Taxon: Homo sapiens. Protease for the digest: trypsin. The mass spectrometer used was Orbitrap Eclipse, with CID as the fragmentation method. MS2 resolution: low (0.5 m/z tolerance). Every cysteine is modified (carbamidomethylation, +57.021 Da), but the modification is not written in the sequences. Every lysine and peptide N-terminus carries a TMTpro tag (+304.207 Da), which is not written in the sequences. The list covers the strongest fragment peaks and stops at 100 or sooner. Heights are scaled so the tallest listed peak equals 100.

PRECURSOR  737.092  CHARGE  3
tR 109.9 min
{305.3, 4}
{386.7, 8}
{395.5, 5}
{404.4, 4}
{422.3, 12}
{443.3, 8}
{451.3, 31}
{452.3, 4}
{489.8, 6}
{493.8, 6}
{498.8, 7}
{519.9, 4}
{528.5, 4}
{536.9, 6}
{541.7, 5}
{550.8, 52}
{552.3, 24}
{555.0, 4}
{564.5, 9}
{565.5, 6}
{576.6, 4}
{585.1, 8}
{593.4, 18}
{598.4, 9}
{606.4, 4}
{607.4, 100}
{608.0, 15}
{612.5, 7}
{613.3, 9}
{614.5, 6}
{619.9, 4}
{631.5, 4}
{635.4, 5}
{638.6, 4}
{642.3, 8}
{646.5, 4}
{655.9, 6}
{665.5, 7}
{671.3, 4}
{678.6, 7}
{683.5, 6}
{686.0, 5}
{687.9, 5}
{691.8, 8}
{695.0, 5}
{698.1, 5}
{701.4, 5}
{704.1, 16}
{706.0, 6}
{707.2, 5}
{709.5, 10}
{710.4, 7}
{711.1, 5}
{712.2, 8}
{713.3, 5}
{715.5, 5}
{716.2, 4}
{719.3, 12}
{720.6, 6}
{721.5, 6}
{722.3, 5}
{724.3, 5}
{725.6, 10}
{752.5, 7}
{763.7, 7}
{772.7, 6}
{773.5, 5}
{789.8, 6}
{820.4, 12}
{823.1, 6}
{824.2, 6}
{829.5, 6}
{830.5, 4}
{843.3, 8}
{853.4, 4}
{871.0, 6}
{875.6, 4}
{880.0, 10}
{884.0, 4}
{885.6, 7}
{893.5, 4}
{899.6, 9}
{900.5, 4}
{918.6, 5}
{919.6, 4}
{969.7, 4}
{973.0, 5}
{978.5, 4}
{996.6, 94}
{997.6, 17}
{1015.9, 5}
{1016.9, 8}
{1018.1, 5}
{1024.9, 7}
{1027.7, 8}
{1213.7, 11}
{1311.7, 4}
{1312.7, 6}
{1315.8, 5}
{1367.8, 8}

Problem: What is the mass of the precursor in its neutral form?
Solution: 2208.254 Da [(m/z − 1.00728) × 3].

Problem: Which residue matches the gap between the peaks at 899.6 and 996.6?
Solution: A difference of 97.0 is observed; it matches proline (P), residue mass 97.1.

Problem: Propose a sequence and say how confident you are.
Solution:
1. VCAHITNIPFSITK	99%

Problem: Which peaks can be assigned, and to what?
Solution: 386.7 -> b4²⁺; 404.4 -> b1; 443.3 -> b5²⁺; 451.3 -> y1; 452.3 -> y1 isotope; 550.8 -> b7²⁺; 552.3 -> y2; 564.5 -> b2; 598.4 -> b8-H2O²⁺; 607.4 -> a3 or b8²⁺; 612.5 -> y8²⁺; 635.4 -> b3; 655.9 -> b9²⁺; 665.5 -> y3; 719.3 -> y10²⁺; 752.5 -> y4; 820.4 -> b12-H2O²⁺; 829.5 -> b12²⁺; 880.0 -> b13²⁺; 885.6 -> b5; 899.6 -> y5; 900.5 -> y5 isotope; 996.6 -> y6; 997.6 -> y6 isotope; 1213.7 -> b8